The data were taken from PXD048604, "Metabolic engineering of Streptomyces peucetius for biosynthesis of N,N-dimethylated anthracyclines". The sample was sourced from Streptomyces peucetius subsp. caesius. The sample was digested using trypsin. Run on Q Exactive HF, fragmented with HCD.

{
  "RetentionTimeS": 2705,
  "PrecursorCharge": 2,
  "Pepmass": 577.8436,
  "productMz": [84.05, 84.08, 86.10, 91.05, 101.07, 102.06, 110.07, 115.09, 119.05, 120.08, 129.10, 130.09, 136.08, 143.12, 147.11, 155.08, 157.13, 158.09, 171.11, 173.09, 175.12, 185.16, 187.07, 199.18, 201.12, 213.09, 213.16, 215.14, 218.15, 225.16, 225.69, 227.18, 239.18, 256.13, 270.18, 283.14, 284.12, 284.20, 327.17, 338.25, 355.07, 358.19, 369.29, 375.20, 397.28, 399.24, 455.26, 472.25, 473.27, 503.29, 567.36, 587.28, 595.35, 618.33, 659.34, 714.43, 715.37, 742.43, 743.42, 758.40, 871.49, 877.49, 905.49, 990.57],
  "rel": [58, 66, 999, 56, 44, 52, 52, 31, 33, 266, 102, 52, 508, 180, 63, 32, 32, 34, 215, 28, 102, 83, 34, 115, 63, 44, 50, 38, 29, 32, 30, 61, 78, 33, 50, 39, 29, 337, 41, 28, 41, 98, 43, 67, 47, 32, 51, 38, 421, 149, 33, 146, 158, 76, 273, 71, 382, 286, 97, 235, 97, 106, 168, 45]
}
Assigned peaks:
imm. E-H2O: 84.05
imm. K-NH3: 84.08
imm. L/I: 86.10
imm. E: 102.06
y1-H2O: 129.10
y1-NH3: 130.09
a2: 143.12
y1: 147.11
internal-PG: 155.08
b2: 171.11
internal-TA: 173.09
internal-LV-CO: 185.16
internal-GE: 187.07
internal-LL-CO: 199.18
y2-NH3: 201.12
internal-LV: 213.16
y2: 218.15
internal-LL: 227.18
internal-PGT: 256.13
internal-LVG: 270.18
internal-GEP: 284.12
b3: 284.20
internal-PGTA: 327.17
a4: 369.29
b4: 397.28
y5-H2O: 455.26
y5: 473.27
y7: 659.34
y8: 758.40
y9: 871.49
b11-H2O: 990.57
Candidate: GLLLVGEPGTAK
Confidence: 0.99
Lower-ranked matches: nothing close
Formula: C52H91N13O16
Theoretical neutral mass: 1153.6707 Da
Explained intensity: 54%
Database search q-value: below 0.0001
Neutral mass: 1153.673 Da
Likely co-fragmented peptide: RLEPVFYIPDAERK, 3+, precursor 578.32. Ions: b3 399.24, y4 503.29, b5 595.35, y6 715.37, b6 742.43, b7 905.49